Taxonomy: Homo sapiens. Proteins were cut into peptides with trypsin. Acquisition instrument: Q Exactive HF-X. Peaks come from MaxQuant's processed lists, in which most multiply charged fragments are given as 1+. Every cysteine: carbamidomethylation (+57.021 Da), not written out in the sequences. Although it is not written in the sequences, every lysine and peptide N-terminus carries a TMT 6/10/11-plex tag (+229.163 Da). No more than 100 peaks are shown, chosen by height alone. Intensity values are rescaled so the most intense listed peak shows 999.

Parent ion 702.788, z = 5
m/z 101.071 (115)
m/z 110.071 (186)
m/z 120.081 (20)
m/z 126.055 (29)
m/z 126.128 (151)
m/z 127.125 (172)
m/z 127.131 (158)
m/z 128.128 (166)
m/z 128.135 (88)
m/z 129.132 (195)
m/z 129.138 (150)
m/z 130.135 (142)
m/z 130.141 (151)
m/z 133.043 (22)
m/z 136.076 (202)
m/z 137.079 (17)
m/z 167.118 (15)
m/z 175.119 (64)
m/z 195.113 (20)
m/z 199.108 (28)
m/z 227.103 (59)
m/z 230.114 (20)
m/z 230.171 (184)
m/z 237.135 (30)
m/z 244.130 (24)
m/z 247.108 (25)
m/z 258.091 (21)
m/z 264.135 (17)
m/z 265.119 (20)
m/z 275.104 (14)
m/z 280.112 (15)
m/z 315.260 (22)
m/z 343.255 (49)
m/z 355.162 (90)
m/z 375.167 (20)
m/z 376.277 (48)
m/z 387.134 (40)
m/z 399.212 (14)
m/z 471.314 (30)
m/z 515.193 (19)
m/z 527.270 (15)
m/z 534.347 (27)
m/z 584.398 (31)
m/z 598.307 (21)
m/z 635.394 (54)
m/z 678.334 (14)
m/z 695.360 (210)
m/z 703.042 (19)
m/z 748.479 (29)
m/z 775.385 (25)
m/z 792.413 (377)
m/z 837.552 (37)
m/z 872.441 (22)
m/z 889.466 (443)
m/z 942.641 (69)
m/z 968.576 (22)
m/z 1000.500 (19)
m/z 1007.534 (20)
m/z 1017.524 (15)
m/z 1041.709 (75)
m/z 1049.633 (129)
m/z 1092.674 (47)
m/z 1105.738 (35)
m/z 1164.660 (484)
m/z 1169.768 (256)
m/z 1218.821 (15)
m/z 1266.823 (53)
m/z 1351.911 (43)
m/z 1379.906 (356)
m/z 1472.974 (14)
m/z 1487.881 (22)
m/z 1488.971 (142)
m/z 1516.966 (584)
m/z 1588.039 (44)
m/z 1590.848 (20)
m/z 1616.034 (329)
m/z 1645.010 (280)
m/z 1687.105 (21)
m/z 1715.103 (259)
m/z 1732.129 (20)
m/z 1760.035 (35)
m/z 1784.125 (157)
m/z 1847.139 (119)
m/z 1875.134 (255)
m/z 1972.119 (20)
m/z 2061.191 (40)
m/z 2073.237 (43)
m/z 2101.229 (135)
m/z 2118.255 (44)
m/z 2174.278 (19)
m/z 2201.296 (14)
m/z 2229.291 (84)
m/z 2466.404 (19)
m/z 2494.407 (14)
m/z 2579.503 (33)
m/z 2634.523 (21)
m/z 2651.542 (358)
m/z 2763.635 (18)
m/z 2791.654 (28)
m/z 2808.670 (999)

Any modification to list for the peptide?
No modifications to list.

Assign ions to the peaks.
175.119 = y1 +R; 399.212 = y3 +SH; 527.270 = y4 +Q; 264.135 = y4 2+; 598.307 = y5 +A; 695.360 = y6 +P; 792.413 = y7 +P; 889.466 = y8 +P; 1017.524 = y9 +Q; 343.255 = b1 +L; 942.641 = b4 +LKE; 1041.709 = b5 +V; 1169.768 = b6 +Q; 1266.823 = b7 +P; 1379.906 = b8 +L; 1516.966 = b9 +H; 1616.034 = b10 +V; 1715.103 = b11 +V; 1875.134 = b12 +C; 2101.229 = b14 +PE; 2229.291 = b15 +Q; 678.334 = y6-NH3; 775.385 = y7-NH3; 872.441 = y8-NH3; 1000.500 = y9-NH3; 315.260 = a1; 1351.911 = a8; 1488.971 = a9; 1588.039 = a10; 1687.105 = a11; 1847.139 = a12; 2073.237 = a14; 2201.296 = a15; 167.118 = int(PP-CO); 195.113 = int(PP); 199.108 = int(PE-CO); 227.103 = int(PE); 230.114 = int(TQ); 237.135 = int(HV); 247.108 = int(YT-H2O); 258.091 = int(CP); 265.119 = int(YT); 355.162 = int(PEQ); 387.134 = int(CPE); 515.193 = int(CPEQ); 101.071 = imm. Q; 110.071 = imm. H; 133.043 = imm. C(cam); 136.076 = imm. Y; 230.171 = intact tag; 126.128 = reporter ion; 127.125 = reporter ion; 127.131 = reporter ion; 128.128 = reporter ion; 128.135 = reporter ion; 129.132 = reporter ion; 129.138 = reporter ion; 130.135 = reporter ion; 130.141 = reporter ion; 137.079 = imm. Y isotope

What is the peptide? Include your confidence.
LLKEVQPLHVVCPEQYTQPPPAQSHR, 99%

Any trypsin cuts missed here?
The chain stayed uncut after K3, which makes 1.